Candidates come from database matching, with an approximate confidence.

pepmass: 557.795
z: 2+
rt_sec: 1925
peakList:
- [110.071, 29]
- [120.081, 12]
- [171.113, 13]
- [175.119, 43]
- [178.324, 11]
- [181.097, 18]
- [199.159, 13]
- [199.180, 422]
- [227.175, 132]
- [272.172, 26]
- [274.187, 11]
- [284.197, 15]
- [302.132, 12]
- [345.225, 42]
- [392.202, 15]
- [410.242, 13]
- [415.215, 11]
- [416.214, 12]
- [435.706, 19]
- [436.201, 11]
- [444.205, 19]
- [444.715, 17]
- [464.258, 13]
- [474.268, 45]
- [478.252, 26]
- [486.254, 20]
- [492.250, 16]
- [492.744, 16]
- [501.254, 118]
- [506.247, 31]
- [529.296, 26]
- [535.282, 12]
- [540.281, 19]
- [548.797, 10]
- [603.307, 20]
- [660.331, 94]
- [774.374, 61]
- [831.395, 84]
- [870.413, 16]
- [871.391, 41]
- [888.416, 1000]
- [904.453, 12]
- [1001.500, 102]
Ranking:
1. LLGGNGEEAVR, very high
Elemental formula: C46H79N15O17
Calculated monoisotopic mass: 1113.5778 Da
Bond coverage: 10 of 10
From protein: Fe2OG dioxygenase domain-containing protein (FGENESH: predicted gene_1.689, A0A0K3C7M7)
Peak annotations:
m/z 171.11: internal LG
m/z 175.12: y1
m/z 199.18: a2
m/z 227.18: b2
m/z 274.19: y2
m/z 284.20: b3
m/z 345.23: y3
m/z 435.71: y9-H2O 2+
m/z 436.20: y9-NH3 2+
m/z 444.72: y9 2+
m/z 474.27: y4
m/z 492.25: y10-H2O 2+
m/z 492.74: y10-NH3 2+
m/z 501.25: y10 2+
m/z 603.31: y5
m/z 660.33: y6
m/z 774.37: y7
m/z 831.40: y8
m/z 870.41: y9-H2O
m/z 871.39: y9-NH3
m/z 888.42: y9
m/z 1001.50: y10

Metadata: Species listed for the study: Yarrowia lipolytica and Rhodotorula toruloides. Conditions of this sample: strain: IFO0880; material: cells; method: label-free data-dependent acquisition, Orbitrap Fusion Lumos. Proteins were proteolysed with trypsin. Fragmentation was done with HCD.